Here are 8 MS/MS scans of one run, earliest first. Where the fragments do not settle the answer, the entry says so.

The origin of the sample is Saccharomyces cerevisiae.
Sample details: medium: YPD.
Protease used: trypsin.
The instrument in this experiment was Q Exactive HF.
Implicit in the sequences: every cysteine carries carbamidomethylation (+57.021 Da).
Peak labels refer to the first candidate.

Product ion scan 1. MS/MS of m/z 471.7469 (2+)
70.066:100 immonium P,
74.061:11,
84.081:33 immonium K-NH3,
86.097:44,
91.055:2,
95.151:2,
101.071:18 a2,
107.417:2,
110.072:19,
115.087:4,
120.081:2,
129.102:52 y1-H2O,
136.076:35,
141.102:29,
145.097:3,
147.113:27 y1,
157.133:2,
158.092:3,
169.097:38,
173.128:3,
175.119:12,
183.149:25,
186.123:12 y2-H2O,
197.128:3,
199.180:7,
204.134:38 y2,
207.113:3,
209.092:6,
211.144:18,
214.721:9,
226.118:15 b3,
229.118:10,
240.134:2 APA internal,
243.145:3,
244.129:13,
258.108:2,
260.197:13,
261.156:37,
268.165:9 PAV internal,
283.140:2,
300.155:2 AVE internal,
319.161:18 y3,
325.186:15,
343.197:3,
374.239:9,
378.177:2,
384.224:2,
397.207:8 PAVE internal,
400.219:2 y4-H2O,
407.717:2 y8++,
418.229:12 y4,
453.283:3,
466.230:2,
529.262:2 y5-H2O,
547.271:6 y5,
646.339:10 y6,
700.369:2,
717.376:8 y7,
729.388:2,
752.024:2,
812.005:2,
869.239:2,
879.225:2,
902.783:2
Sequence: GAPAVEVDGK
Probability: 99%
Modified residues: none | Molecular formula: C40H67N11O15 | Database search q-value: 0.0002 | Protein match: Ribosome-associated complex subunit SSZ1 (SSZ1, P38788) | Species: Saccharomyces cerevisiae | Observed mass: 941.479 Da | Order not shown by the fragments: G1-A2

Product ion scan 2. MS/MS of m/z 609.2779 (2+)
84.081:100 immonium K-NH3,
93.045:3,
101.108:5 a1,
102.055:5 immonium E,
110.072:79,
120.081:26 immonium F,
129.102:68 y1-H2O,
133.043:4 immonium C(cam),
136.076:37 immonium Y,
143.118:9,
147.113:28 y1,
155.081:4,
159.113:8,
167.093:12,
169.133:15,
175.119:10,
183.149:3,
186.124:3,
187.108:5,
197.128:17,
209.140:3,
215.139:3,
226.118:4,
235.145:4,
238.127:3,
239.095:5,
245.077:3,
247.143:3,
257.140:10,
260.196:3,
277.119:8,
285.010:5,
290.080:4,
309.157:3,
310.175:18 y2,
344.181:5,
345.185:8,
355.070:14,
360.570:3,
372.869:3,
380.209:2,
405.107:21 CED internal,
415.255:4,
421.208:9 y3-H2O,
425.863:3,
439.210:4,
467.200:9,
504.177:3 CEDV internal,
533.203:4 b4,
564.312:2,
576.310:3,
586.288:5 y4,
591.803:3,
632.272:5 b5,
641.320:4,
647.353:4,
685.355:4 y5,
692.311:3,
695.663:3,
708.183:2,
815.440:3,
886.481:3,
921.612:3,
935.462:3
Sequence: KCEDVFEYK
Probability: 55%
Could also be: something else (confidence 45%)
Observed mass: 1216.541 Da

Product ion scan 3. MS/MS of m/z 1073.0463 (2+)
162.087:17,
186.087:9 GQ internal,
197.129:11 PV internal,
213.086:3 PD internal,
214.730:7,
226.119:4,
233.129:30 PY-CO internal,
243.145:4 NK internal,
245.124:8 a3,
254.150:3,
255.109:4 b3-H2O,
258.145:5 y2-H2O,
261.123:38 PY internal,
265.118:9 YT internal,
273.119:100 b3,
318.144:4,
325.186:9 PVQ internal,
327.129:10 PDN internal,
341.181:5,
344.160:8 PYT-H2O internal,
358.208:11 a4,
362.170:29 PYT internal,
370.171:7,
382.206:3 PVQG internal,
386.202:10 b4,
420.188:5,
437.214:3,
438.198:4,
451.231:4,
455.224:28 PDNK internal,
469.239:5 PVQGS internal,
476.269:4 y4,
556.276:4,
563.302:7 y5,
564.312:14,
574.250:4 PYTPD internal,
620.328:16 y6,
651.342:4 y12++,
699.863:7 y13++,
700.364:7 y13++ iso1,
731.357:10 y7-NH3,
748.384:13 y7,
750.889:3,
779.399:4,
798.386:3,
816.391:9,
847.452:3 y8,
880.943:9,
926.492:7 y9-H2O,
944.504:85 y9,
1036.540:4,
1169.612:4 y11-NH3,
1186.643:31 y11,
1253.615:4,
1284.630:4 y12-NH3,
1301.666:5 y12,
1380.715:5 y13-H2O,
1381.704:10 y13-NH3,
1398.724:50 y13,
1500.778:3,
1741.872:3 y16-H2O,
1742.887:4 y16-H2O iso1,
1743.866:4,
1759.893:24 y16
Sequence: SGQIPYTPDNKPVQGSISEK
Probability: 99%
Modified residues: none | Molecular formula: C93H149N25O33 | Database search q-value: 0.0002 | Protein match: Protein MMF1, mitochondrial (MMF1, P40185) | Species: Saccharomyces cerevisiae | Observed mass: 2144.078 Da | Order not shown by the fragments: S1-Q3, P5-T7, N10-K11, I17-K20

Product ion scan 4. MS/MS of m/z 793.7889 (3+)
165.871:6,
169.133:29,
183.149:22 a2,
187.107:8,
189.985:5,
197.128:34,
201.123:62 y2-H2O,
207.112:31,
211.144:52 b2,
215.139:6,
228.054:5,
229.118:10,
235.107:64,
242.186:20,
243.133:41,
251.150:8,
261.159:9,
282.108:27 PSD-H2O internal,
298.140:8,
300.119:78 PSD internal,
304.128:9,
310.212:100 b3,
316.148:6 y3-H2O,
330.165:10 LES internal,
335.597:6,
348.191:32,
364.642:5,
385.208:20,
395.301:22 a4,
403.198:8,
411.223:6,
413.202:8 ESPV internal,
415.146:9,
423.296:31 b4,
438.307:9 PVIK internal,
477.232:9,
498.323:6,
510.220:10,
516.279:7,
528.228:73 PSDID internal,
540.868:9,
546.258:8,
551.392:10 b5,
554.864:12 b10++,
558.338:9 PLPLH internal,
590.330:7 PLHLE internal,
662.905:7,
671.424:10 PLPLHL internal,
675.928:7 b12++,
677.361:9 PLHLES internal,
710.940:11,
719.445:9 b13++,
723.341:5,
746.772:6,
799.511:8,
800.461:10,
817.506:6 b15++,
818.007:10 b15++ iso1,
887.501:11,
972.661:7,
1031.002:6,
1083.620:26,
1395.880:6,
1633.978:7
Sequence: LPVIKPLPLHLESPVPSDIDIS
Probability: 90%
Modified residues: none | Molecular formula: C111H183N25O32 | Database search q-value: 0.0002 | Protein match: C-1-tetrahydrofolate synthase, mitochondrial (MIS1, P09440) | Species: Saccharomyces cerevisiae | Observed mass: 2378.345 Da | Order not shown by the fragments: L1-P2, P6-H10, L11-E12, P14-V15, P16-S22

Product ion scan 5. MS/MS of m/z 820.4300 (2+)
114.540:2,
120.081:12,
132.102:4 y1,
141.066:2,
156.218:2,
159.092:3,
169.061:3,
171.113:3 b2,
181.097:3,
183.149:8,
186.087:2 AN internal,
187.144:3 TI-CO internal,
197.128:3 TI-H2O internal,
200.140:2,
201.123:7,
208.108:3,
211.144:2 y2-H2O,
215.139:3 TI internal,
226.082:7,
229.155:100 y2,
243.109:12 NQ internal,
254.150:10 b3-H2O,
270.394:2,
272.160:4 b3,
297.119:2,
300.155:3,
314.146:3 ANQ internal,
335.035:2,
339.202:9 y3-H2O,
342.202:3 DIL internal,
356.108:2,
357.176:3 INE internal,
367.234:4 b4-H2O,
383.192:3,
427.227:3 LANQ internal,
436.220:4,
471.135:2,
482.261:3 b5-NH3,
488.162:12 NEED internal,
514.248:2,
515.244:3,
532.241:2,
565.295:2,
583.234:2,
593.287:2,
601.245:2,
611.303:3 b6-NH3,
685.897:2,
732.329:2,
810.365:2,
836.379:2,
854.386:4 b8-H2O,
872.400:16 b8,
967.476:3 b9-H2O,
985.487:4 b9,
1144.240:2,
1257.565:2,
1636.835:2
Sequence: IGTINEEDILANQPL
Probability: 90%
Modified residues: none | Molecular formula: C71H118N18O26 | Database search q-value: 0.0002 | Protein match: Nucleosome assembly protein (NAP1, P25293) | Species: Saccharomyces cerevisiae | Observed mass: 1638.845 Da | Order not shown by the fragments: I1-G2, I4-D8, L10-Q13

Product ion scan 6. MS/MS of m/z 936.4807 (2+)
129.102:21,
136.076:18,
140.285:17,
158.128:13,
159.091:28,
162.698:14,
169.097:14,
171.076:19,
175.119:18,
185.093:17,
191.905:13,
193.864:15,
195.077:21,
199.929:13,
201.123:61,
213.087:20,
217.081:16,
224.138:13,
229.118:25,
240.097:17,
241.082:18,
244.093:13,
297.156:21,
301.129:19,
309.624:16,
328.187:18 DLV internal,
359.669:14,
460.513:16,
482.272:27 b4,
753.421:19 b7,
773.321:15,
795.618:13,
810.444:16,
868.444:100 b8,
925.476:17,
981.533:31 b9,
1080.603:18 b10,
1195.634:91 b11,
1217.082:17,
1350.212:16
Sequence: RLPDSALDLVDISCAGVA
Probability: 85%
Could also be: something else (confidence 15%)
Modified residues: only the fixed ones | Molecular formula: C79H134N22O28S | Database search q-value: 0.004 | Protein match: Heat shock protein 104 (HSP104, P31539) | Species: Saccharomyces cerevisiae | Observed mass: 1870.947 Da | Order not shown by the fragments: R1-D4, S5-L7, I12-A18

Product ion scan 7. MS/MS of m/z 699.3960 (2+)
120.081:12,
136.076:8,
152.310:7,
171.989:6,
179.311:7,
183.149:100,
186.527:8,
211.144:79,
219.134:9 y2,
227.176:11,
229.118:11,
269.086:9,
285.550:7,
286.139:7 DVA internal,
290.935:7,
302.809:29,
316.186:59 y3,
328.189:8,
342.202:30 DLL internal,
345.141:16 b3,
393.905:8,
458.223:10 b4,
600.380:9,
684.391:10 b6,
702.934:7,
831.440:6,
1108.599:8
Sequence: TQDLLLLDVAPLS
Probability: 90%
Modified residues: none | Molecular formula: C63H108N14O21 | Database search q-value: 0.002 | Observed mass: 1396.777 Da | Order not shown by the fragments: T1-D3, L7-A10, L12-S13

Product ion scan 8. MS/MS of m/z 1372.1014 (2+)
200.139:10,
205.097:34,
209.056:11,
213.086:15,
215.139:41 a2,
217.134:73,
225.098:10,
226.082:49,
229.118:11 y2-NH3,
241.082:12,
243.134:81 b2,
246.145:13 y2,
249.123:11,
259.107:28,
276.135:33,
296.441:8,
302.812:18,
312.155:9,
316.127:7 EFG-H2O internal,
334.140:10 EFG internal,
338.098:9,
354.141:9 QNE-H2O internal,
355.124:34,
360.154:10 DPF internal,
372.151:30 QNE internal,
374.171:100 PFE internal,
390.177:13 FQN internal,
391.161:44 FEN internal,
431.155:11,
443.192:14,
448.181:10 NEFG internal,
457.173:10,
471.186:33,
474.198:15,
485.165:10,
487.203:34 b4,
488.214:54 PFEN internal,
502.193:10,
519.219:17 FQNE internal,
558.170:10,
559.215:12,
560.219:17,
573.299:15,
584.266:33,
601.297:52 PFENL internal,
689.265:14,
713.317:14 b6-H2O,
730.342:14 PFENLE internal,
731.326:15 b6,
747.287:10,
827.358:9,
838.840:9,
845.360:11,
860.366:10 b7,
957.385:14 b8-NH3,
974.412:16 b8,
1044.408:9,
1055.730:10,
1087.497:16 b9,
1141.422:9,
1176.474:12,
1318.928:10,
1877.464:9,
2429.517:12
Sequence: IEEDPFENLEDTDDLFQNEFGIN
Probability: 90%
Modified residues: none | Molecular formula: C120H171N27O47 | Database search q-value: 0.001 | Protein match: Hexokinase-2 (HXK2, P04807) | Species: Saccharomyces cerevisiae | Observed mass: 2742.188 Da | Order not shown by the fragments: I1-E2, E3-D4, P5-F6, E10-G21, I22-N23